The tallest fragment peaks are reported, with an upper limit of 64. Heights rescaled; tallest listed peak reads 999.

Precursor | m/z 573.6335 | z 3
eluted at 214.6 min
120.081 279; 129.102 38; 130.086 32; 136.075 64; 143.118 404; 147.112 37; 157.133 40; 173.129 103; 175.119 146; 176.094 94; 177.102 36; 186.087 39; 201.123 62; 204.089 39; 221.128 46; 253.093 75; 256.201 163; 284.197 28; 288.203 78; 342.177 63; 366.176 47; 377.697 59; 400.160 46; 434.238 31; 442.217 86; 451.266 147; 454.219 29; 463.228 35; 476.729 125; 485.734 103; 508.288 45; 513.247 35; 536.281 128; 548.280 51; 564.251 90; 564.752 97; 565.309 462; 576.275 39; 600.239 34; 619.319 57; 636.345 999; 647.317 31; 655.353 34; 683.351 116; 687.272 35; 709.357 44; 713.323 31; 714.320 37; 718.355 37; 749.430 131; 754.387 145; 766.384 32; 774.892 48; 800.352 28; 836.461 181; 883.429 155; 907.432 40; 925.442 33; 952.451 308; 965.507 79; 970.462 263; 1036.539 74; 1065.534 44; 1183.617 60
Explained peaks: 120.081 = Imm-F; 136.075 = Imm-Y; 143.118 = a1; 173.129 = int(SI-CO); 175.119 = y1; 186.087 = int(AN); 201.123 = int(SI); 253.093 = int(DH); 256.201 = a2; 284.197 = b2; 288.203 = y2; 342.177 = b5++; 366.176 = int(LDH); 377.697 = b6++; 400.160 = int(DHF); 434.238 = y3-NH3; 442.217 = b7++; 451.266 = y3; 476.729 = b8-H2O++; 485.734 = b8++; 508.288 = a4; 513.247 = int(LDHF); 536.281 = b4; 548.280 = y4-NH3; 565.309 = y4; 619.319 = y5-NH3; 636.345 = y5; 655.353 = a5; 683.351 = b5; 718.355 = y12++; 749.430 = y6; 754.387 = b6; 766.384 = y13-NH3++; 774.892 = y13++; 836.461 = y7; 883.429 = b7; 952.451 = b8-H2O; 965.507 = y8; 970.462 = b8; 1036.539 = y9; 1065.534 = b9-H2O; 1183.617 = y10
Proposed peptide: [+57.0215]-LLDHFAESIANYLR
Posterior probability: 85%
Molecular formula: C78H119N21O23 | Calculated mass: 1717.8788 Da | Matched intensity: 85% | Backbone bonds with an ion: 12 of 13 | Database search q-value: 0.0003 | Observed mass: 1717.879 Da

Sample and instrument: Recorded for this sample: organism: Synechococcus; treatment: cyanophage infection. The enzyme used for digestion was trypsin. Data were collected with HCD fragmentation on Q Exactive.